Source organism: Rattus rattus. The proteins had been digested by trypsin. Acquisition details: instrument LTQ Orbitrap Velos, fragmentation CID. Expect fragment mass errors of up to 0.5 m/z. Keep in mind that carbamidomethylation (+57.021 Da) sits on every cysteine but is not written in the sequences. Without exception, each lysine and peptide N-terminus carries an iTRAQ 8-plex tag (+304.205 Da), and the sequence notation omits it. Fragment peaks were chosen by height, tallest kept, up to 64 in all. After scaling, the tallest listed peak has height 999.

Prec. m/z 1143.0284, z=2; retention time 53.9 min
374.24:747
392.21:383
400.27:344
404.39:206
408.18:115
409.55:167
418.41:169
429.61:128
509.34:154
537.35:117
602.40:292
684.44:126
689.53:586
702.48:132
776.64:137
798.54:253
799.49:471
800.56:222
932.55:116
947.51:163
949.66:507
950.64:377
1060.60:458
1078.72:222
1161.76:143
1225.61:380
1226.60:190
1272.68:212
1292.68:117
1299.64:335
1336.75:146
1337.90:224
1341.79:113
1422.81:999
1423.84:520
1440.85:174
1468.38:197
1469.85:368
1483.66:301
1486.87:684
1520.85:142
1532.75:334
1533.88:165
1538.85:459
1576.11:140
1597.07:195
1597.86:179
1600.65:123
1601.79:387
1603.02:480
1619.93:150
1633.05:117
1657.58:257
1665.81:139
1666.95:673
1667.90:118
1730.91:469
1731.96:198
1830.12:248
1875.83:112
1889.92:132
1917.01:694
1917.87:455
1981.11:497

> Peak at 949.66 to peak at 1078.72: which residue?
The residue matching the gap of 129.06 is glutamate (E), residue mass 129.04.

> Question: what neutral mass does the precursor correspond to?
The neutral mass is 2284.042 Da, from (m/z − 1.00728) × 2.

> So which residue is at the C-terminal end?
R = arginine.

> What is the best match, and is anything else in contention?
SYEDFNM[Oxidation]EFLSPCGLR (0.99)

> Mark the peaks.
602.40 -> y5; 689.53 -> y6; 949.66 -> y8; 1078.72 -> y9; 1225.61 -> y10; 1486.87 -> y12; 1601.79 -> y13; 1730.91 -> y14; 947.51 -> y15++; 392.21 -> b1; 684.44 -> b3; 799.49 -> b4; 1060.60 -> b6; 1336.75 -> b8; 1483.66 -> b9; 932.55 -> y8-NH3; 1875.83 -> y15-H2O; 537.35 -> b2-H2O; 1665.81 -> b11-H2O; 800.56 -> b4 isotope; 950.64 -> y8 isotope; 1226.60 -> y10 isotope; 1731.96 -> y14 isotope

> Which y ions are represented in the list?
y5, y6, y8, y9, y10, y12, y13, y14 and y15.

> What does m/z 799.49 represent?
It is b4 at m/z 799.49: the first 4 residues (SYED), charge 1+.

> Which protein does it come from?
3 beta-hydroxysteroid dehydrogenase type 7 (Hsd3b7, O35048, Rattus norvegicus), residues 236 to 251.